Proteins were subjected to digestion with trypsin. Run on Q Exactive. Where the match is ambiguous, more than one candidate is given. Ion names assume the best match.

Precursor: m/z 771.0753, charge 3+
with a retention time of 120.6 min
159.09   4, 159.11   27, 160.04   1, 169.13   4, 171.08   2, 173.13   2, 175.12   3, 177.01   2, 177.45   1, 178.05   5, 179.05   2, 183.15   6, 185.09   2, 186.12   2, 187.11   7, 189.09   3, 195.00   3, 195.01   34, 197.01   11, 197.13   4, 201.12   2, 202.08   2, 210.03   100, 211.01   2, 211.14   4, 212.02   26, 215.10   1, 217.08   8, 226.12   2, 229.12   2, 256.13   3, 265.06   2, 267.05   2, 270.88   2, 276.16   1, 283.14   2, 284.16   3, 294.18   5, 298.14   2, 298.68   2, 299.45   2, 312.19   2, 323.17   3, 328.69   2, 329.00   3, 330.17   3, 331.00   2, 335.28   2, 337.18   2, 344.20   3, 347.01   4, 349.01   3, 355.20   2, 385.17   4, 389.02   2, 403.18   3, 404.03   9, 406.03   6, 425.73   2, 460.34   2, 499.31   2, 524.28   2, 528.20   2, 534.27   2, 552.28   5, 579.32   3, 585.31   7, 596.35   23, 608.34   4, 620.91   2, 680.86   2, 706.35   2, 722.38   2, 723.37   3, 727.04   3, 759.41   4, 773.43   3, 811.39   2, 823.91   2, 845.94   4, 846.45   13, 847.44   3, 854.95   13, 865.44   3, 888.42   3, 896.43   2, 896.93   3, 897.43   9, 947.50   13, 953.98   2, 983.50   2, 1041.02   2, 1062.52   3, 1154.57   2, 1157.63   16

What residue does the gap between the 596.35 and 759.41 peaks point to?
The separation is 163.06, consistent with tyrosine (Y) at residue mass 163.06.

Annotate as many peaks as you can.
[(175.12, "y1"), (256.13, "b3"), (294.18, "PLT-18 internal"), (298.68, "y5^2+"), (312.19, "PLT internal"), (323.17, "PPQ internal"), (337.18, "b4-18"), (344.20, "PVF internal"), (355.20, "b4"), (552.28, "PPQTQ internal"), (579.32, "y10^2+"), (585.31, "b6-18"), (596.35, "y5"), (759.41, "y6"), (845.94, "y15-18^2+"), (846.45, "y7"), (854.95, "y15^2+"), (947.50, "y8"), (1157.63, "y10")]

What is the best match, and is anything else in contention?
SAPVFTPPQTQPLTSYPPNLR [0.99]

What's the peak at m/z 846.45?
The ion y7 accounts for m/z 846.45: the last 7 residues (SYPPNLR), charge 1+.